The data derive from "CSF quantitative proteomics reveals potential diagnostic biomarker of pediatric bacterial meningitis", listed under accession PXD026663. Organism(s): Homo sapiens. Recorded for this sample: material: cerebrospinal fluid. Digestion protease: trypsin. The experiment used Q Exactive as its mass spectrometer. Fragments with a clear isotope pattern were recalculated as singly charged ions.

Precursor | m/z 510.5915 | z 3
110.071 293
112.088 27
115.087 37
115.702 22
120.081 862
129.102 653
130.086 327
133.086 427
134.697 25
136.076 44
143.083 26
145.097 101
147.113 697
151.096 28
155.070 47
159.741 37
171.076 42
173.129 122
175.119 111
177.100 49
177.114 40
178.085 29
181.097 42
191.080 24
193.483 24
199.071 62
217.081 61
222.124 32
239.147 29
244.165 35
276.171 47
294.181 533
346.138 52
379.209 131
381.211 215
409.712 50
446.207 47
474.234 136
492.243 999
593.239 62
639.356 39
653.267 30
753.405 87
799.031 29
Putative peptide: AAM(ox)VGM(ox)LANFLGFR
ID confidence: 99%
Mods: oxidation on M3 and oxidation on M6; Elemental formula: C68H108N18O18S2; Error: -0.2 ppm; Share of listed intensity explained: 21%; Protein: Angiotensinogen (AGT, P01019); Protein's organism: Homo sapiens; Precursor neutral mass: 1528.753 Da
Ion assignments: imm. R-NH3 = 112.088, a2 = 115.087, imm. F = 120.081, b2 = 143.083, y1 = 175.119, y3 = 379.209, b5 = 446.207, b6 = 593.239, y5 = 639.356, y6 = 753.405